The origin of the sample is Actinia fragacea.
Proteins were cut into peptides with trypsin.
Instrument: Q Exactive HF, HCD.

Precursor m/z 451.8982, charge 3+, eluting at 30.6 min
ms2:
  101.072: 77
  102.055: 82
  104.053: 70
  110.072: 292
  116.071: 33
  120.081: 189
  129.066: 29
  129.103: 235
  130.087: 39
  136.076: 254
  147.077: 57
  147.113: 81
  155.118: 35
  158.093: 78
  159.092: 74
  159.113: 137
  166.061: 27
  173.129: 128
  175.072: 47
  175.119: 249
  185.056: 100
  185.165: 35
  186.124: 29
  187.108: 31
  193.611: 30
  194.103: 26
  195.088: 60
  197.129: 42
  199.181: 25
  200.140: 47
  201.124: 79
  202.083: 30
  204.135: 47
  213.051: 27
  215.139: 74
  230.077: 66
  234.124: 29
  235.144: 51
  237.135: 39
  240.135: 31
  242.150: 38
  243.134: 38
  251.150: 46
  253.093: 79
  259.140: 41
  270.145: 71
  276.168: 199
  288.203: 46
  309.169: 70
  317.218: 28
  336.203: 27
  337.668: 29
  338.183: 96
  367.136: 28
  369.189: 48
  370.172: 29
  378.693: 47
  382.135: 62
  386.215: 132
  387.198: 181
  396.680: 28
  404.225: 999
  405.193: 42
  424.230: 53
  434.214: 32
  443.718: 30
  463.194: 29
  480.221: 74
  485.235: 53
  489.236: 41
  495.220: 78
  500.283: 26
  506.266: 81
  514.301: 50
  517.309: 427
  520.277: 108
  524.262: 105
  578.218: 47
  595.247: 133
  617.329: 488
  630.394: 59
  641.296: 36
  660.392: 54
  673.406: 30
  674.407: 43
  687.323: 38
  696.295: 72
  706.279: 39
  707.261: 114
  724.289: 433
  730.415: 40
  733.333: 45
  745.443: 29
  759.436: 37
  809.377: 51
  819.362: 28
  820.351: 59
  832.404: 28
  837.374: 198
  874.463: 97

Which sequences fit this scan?
DNLHDELIQTR, 0.99

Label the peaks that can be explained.
101.072 (imm Q), 102.055 (imm E), 110.072 (imm H), 158.093 (y1-NH3), 175.119 (y1), 193.611 (y3-H2O++), 194.103 (y3-NH3++), 202.083 (a2), 213.051 (b2-NH3), 215.139 (int(EL-CO)), 230.077 (b2), 242.150 (int(IQ)), 243.134 (int(EL)), 251.150 (int(LH)), 253.093 (int(HD)), 259.140 (y2-NH3), 276.168 (y2), 382.135 (int(HDE)), 386.215 (y3-H2O), 387.198 (y3-NH3), 404.225 (y3), 463.194 (b4-NH3), 480.221 (b4), 495.220 (int(LHDE)), 500.283 (y4-NH3), 506.266 (y8++), 517.309 (y4), 578.218 (b5-NH3), 595.247 (b5), 630.394 (y5), 696.295 (a6), 706.279 (b6-H2O), 707.261 (b6-NH3), 724.289 (b6), 759.436 (y6), 809.377 (a7), 819.362 (b7-H2O), 820.351 (b7-NH3), 837.374 (b7), 874.463 (y7)

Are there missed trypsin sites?
None.